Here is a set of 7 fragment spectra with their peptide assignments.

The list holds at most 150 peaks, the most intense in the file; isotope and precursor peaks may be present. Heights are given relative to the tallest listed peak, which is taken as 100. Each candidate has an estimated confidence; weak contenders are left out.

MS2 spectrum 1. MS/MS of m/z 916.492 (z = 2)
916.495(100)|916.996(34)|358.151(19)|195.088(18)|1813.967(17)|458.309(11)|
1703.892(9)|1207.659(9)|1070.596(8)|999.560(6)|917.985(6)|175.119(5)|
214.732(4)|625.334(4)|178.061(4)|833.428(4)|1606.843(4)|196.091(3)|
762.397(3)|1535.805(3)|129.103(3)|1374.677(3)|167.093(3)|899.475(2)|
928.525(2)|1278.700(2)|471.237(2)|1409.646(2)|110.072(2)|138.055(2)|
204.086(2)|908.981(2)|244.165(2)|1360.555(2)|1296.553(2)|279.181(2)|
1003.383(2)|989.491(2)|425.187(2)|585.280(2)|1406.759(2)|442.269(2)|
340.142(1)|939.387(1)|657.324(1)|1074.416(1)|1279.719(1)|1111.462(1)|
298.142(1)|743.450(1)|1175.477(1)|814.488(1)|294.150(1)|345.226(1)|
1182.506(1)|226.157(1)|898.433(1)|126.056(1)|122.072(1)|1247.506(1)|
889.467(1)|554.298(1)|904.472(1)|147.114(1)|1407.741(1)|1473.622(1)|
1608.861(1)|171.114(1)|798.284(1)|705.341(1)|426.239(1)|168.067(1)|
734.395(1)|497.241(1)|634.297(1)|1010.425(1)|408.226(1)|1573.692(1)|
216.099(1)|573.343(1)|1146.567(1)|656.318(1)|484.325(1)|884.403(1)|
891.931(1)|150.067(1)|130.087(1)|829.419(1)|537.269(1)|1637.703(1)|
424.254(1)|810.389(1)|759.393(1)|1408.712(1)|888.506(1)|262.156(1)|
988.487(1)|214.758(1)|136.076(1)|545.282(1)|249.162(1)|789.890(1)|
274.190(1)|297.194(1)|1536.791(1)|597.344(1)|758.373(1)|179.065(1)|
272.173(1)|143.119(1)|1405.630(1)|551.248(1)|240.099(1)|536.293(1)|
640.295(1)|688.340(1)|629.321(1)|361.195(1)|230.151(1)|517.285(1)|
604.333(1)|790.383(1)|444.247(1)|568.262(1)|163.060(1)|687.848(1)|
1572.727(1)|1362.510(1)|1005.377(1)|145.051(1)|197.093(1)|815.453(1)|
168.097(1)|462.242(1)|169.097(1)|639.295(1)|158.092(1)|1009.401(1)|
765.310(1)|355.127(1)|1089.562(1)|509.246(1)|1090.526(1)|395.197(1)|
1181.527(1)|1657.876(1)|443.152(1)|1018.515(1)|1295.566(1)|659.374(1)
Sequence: KPAEQAHAANAGLDIAVR, 0.99
Monoisotopic mass: 1830.9700 Da
Share of listed intensity explained: 59%
Bond coverage: 17 of 17
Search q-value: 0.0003
Ion assignments: 175.119 is y1; 274.190 is y2; 345.226 is y3; 458.309 is y4; 573.343 is y5; 743.450 is y7; 814.488 is y8; 928.525 is y9; 999.560 is y10; 1070.596 is y11; 1207.659 is y12; 604.333 is y12²⁺; 1278.700 is y13; 1406.759 is y14; 1535.805 is y15; 1606.843 is y16; 1703.892 is y17; 226.157 is b2; 297.194 is b3; 426.239 is b4; 554.298 is b5; 625.334 is b6; 762.397 is b7; 833.428 is b8; 904.472 is b9; 1018.515 is b10; 1089.562 is b11; 545.282 is b11²⁺; 1146.567 is b12; 1374.677 is b14; 687.848 is b14²⁺; 1657.876 is b17; 158.092 is y1-NH3; 759.393 is y15-H2O²⁺; 279.181 is b3-H2O; 408.226 is b4-H2O; 536.293 is b5-H2O; 537.269 is b5-NH3; 734.395 is a7; 916.495 is prec²⁺; 298.142 is int PAE; 497.241 is int PAEQA; 634.297 is int PAEQAH; 110.072 is imm H; 916.996 is prec²⁺+i

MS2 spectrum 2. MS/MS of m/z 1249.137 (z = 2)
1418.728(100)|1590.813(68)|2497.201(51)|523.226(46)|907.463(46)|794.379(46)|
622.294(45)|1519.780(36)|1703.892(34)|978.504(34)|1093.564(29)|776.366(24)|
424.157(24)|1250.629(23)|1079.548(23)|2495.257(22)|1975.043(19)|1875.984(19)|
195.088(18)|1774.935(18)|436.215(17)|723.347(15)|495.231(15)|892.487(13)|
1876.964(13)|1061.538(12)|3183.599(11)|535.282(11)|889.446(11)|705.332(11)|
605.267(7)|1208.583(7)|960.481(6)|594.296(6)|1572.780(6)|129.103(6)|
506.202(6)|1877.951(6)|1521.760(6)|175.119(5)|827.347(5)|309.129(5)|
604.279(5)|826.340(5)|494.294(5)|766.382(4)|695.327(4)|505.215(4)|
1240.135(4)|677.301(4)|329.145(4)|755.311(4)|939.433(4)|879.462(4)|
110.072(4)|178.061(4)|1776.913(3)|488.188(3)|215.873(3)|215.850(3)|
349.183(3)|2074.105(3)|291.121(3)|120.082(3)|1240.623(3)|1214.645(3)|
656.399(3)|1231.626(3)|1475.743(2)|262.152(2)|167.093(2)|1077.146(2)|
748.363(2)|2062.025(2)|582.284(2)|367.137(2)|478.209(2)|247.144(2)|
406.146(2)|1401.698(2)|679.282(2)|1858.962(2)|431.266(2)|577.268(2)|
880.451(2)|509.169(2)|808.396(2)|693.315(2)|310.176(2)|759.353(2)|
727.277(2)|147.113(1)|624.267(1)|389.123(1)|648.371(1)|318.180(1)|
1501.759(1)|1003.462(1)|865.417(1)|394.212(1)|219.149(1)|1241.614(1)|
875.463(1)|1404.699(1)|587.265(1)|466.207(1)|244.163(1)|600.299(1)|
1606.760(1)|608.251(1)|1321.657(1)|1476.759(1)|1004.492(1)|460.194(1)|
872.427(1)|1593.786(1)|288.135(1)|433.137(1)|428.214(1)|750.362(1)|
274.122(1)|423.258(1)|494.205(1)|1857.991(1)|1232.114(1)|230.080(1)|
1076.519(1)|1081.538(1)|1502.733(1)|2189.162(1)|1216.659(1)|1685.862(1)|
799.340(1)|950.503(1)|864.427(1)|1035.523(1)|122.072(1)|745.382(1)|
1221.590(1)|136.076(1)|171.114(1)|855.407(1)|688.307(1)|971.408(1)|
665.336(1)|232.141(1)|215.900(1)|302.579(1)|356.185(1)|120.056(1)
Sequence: GHNDVVTAIATPIDNSPFIVSSSR, 0.99
Monoisotopic mass: 2496.2609 Da
Share of listed intensity explained: 75%
Bond coverage: 19 of 23
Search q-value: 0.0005
Ion assignments: 175.119 is y1; 262.152 is y2; 349.183 is y3; 436.215 is y4; 535.282 is y5; 648.371 is y6; 892.487 is y8; 1093.564 is y10; 1208.583 is y11; 1418.728 is y13; 1519.780 is y14; 1590.813 is y15; 1703.892 is y16; 1774.935 is y17; 1875.984 is y18; 1975.043 is y19; 2074.105 is y20; 2189.162 is y21; 195.088 is b2; 309.129 is b3; 424.157 is b4; 523.226 is b5; 622.294 is b6; 723.347 is b7; 794.379 is b8; 907.463 is b9; 978.504 is b10; 1079.548 is b11; 1404.699 is b14; 875.463 is y8-NH3; 1401.698 is y13-NH3; 1501.759 is y14-H2O; 879.462 is y17-NH3²⁺; 1858.962 is y18-NH3; 291.121 is b3-H2O; 406.146 is b4-H2O; 505.215 is b5-H2O; 506.202 is b5-NH3; 604.279 is b6-H2O; 605.267 is b6-NH3; 705.332 is b7-H2O; 776.366 is b8-H2O; 889.446 is b9-H2O; 960.481 is b10-H2O; 1061.538 is b11-H2O; 167.093 is a2; 495.231 is a5; 594.296 is a6; 766.382 is a8; 950.503 is a10; 1240.135 is prec-H2O²⁺; 329.145 is int NDV; 367.137 is int HND; 428.214 is int NDVV; 466.207 is int HNDV; 110.072 is imm H; 120.082 is imm F

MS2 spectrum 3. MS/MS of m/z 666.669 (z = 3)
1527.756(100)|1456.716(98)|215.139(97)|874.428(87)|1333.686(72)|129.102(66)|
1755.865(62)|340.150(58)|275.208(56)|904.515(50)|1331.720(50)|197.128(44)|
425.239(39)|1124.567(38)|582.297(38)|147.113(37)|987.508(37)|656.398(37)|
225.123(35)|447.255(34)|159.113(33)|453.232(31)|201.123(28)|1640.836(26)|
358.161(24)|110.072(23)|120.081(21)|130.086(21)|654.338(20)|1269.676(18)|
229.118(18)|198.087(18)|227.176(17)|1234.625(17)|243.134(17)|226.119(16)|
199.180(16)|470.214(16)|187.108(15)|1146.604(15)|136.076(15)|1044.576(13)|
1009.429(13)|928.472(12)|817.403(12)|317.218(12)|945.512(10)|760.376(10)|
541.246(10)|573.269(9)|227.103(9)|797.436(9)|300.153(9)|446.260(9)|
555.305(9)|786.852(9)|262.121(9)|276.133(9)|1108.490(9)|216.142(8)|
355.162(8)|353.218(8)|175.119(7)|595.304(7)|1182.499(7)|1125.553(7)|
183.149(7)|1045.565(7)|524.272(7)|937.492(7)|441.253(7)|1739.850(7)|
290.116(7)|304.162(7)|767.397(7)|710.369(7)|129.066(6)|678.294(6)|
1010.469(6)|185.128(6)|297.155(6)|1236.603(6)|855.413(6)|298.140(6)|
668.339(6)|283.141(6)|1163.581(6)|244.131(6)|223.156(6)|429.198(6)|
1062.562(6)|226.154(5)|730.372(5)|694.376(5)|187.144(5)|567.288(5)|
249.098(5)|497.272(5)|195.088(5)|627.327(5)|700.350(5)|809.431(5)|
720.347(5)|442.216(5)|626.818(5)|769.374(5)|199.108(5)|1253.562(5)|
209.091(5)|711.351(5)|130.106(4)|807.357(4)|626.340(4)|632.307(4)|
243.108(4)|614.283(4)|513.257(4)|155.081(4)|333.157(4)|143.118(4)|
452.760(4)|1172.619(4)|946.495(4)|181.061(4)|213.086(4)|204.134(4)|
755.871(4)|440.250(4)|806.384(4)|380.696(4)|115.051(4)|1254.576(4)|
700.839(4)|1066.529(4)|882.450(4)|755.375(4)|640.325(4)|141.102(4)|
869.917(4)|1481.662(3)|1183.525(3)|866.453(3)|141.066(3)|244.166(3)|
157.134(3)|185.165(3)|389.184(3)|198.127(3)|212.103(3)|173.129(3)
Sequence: ELDLAGFQHLGGPTDGDKK, 0.99
Monoisotopic mass: 1996.9854 Da
Share of listed intensity explained: 57%
Bond coverage: 15 of 18
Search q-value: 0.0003
Ion assignments: 147.113 is y1; 275.208 is y2; 447.255 is y4; 760.376 is y7; 380.696 is y7²⁺; 817.403 is y8; 987.508 is y10; 626.818 is y12²⁺; 700.350 is y13²⁺; 1456.716 is y14; 1527.756 is y15; 1640.836 is y16; 1755.865 is y17; 243.134 is b2; 358.161 is b3; 874.428 is b8; 1124.567 is b10; 668.339 is b13²⁺; 129.102 is y1-H2O; 130.086 is y1-NH3; 187.108 is y3-NH3²⁺; 1234.625 is y12-H2O; 720.347 is y14-NH3²⁺; 755.375 is y15-H2O²⁺; 755.871 is y15-NH3²⁺; 869.917 is y17-NH3²⁺; 225.123 is b2-H2O; 340.150 is b3-H2O; 453.232 is b4-H2O; 524.272 is b5-H2O; 1163.581 is b11-H2O; 582.297 is b11-H2O²⁺; 215.139 is a2; 115.051 is int GG; 129.066 is int AG; 155.081 is int GP; 157.134 is int LA-CO; 185.128 is int LA; 199.108 is int PT; 201.123 is int LD-CO; 212.103 is int GGP; 229.118 is int LD; 244.131 is int DK; 276.133 is int FQ; 300.153 is int DLA; 333.157 is int GFQ; 470.214 is int GFQH; 110.072 is imm H; 120.081 is imm F; 130.106 is y1-H2O+i; 216.142 is a2+i

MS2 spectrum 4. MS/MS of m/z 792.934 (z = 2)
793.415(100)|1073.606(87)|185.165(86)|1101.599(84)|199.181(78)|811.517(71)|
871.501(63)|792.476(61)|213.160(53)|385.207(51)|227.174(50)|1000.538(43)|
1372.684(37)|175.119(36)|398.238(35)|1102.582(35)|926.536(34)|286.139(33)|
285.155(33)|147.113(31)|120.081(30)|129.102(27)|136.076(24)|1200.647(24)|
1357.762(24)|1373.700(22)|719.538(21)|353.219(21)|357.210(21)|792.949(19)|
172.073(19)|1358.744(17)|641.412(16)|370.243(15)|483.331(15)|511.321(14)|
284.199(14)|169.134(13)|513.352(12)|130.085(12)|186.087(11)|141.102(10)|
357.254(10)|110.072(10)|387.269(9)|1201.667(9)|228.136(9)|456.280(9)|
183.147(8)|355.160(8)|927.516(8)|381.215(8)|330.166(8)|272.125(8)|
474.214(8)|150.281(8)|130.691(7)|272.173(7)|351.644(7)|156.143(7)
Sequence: VLGDVTEGNALEVLR, 0.99
Monoisotopic mass: 1583.8519 Da
Share of listed intensity explained: 35%
Bond coverage: 7 of 14
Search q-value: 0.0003
Ion assignments: 175.119 is y1; 387.269 is y3; 871.501 is y8; 1000.538 is y9; 1101.599 is y10; 1200.647 is y11; 1372.684 is y13; 213.160 is b2; 385.207 is b4; 370.243 is y3-NH3; 185.165 is a2; 357.210 is a4; 272.125 is int GDV; 286.139 is int LGD; 330.166 is int VTE

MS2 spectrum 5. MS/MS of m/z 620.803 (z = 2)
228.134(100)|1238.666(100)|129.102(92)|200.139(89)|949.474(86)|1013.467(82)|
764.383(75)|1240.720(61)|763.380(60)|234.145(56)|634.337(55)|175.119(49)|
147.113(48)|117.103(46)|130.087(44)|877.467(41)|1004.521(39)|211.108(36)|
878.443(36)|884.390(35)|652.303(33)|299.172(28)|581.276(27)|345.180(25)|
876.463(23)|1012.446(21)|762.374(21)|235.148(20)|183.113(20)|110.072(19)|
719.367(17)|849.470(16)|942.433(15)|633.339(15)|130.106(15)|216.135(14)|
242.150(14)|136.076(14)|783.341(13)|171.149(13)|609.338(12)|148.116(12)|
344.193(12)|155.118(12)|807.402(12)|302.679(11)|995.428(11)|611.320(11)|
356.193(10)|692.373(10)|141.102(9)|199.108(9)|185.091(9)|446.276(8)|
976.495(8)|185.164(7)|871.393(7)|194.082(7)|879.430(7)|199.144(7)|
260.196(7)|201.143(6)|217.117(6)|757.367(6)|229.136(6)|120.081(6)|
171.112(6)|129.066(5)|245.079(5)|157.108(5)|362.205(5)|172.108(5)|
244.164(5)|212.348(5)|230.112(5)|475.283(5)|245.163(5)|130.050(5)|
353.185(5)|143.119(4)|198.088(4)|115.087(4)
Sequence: VQAADM(+15.99)YSLAR, 0.99
Monoisotopic mass: 1239.5918 Da
Share of listed intensity explained: 32%
Bond coverage: 6 of 10
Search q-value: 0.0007
Ion assignments: 175.119 is y1; 446.276 is y4; 609.338 is y5; 871.393 is y7; 942.433 is y8; 1013.467 is y9; 228.134 is b2; 299.172 is b3; 157.108 is y1-H2O; 692.373 is y6-CH4SO; 807.402 is y7-CH4SO; 878.443 is y8-CH4SO; 949.474 is y9-CH4SO; 211.108 is b2-NH3; 353.185 is b4-NH3; 200.139 is a2; 136.076 is imm Y; 201.143 is a2+i; 229.136 is b2+i

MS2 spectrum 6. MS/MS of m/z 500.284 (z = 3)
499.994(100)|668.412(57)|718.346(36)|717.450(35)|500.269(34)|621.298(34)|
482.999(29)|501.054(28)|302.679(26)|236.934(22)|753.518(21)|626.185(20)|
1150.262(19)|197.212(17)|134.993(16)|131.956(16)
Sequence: IRLDLGLPSDFPR, 0.90
Monoisotopic mass: 1497.8304 Da
Share of listed intensity explained: 25%
Bond coverage: 3 of 12
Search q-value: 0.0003
Ion assignments: 621.298 is y5; 718.346 is y6; 668.412 is b6

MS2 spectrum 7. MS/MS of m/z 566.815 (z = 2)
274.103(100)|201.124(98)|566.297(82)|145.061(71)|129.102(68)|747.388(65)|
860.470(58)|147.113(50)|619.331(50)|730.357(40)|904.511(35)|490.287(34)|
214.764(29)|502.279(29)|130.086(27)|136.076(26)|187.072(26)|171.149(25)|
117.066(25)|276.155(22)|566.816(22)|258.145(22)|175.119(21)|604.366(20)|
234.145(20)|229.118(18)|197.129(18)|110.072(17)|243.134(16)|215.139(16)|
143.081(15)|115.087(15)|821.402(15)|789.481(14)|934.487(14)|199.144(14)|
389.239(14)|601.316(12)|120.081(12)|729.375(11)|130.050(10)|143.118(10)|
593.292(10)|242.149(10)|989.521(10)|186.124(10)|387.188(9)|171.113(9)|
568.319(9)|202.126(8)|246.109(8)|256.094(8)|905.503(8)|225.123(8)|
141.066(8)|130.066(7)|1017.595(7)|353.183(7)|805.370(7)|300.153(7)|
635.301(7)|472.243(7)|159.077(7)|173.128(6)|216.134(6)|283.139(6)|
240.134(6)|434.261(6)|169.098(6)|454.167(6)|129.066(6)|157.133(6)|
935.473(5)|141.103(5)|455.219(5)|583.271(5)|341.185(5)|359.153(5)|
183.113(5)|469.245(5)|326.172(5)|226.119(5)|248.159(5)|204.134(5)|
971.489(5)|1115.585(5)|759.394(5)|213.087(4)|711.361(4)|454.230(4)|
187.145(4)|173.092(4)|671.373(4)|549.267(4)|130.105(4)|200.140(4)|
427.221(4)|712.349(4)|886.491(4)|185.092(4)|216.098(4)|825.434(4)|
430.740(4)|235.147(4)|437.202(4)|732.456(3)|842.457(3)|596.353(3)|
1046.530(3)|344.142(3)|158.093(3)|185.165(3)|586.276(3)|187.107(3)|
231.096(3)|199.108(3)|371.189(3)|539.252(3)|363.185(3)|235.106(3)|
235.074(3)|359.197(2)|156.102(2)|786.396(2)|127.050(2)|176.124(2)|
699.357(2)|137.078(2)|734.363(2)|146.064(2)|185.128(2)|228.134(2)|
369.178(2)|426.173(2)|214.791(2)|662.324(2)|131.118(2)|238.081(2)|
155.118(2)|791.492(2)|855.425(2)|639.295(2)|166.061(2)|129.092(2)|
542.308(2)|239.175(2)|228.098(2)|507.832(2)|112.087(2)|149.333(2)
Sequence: DIDGKGISLSK, 0.99
Monoisotopic mass: 1131.6136 Da
Share of listed intensity explained: 25%
Bond coverage: 9 of 10
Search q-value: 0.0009
Ion assignments: 147.113 is y1; 234.145 is y2; 434.261 is y4; 604.366 is y6; 732.456 is y7; 789.481 is y8; 904.511 is y9; 1017.595 is y10; 229.118 is b2; 344.142 is b3; 786.396 is b8; 129.102 is y1-H2O; 130.086 is y1-NH3; 216.134 is y2-H2O; 886.491 is y9-H2O; 341.185 is b7-H2O²⁺; 201.124 is a2; 566.816 is prec²⁺; 240.134 is int GIS-H2O; 258.145 is int GIS; 202.126 is a2+i; 235.147 is y2+i

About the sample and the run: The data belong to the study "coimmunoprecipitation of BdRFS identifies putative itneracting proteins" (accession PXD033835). This one is from Brachypodium distachyon. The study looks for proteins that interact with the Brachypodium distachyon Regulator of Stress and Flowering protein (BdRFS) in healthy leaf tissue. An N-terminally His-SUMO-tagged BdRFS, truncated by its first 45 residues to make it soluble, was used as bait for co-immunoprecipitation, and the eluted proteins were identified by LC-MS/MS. The peptides come from proteins digested with trypsin. Data were collected on Q Exactive HF. Processing: isotope clusters collapsed and converted to charge 1; other peaks left as measured.